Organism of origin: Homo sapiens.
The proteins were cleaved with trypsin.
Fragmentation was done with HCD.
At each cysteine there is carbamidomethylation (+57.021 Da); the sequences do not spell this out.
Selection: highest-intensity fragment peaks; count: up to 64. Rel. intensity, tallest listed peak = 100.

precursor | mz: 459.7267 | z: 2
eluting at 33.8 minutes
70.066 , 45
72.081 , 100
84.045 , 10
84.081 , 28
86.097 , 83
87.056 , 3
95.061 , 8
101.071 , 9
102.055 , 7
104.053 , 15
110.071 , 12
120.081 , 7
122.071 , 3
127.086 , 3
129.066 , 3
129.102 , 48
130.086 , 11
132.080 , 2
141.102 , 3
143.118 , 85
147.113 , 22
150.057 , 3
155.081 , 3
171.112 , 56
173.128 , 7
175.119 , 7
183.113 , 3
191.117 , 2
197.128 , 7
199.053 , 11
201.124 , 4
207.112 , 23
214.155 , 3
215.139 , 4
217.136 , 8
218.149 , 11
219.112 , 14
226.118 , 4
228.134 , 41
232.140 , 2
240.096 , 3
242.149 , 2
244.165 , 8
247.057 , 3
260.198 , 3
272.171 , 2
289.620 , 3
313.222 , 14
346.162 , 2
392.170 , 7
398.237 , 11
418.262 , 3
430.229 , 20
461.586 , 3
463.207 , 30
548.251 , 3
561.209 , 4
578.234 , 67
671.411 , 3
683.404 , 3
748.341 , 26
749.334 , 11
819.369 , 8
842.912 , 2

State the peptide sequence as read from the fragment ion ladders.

The precursor ion (m/z 459.7267, charge 2+) has a neutral mass of 917.439 Da.

y series, read from the C-terminus, beginning at water plus a proton (19.018):
y1 175.119: +156.101 = R
y2 232.140: +57.021 = G
y3 392.170: +160.030 = C(+57.02)
y4 463.207: +71.037 = A
y5 578.234: +115.027 = possibly D
y7 748.341: +170.107 = tentatively A + V, or G + L/I, order unknown
y8 819.369: +71.028 = A
What remains between the final y ion and the whole peptide (MH+)? 99.08 = V

Reading the b ions from the N-terminus, with a proton (1.007) as the start:
b2 171.112: +170.105 = tentatively A + V, or G + L/I, order unknown
b3 228.134: +57.022 = G

Across the two ladders, b 228.134 to the complement of y 578.234: 113.09 = L/I

From these steps alone: VAGL{115.027}ACGR. Mass does not tell L from I, so L stands for either.

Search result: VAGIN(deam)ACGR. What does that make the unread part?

N(deam) accounts for the 115.027 gap (calc. 115.027).
Total: 917.439 Da calculated, 917.439 Da from the precursor.

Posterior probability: 0.99
Peaks accounted for:
* 72.081 = imm. V
* 86.097 = imm. L/I
* 101.071 = internal-AG-28
* 129.066 = internal-AG
* 143.118 = a2
* 171.112 = b2
* 175.119 = y1
* 228.134 = b3
* 232.140 = y2
* 242.149 = internal-AGI
* 289.620 = y5(2+)
* 346.162 = y6(2+)
* 392.170 = y3
* 463.207 = y4
* 561.209 = y5-17
* 578.234 = y5
* 748.341 = y7
* 819.369 = y8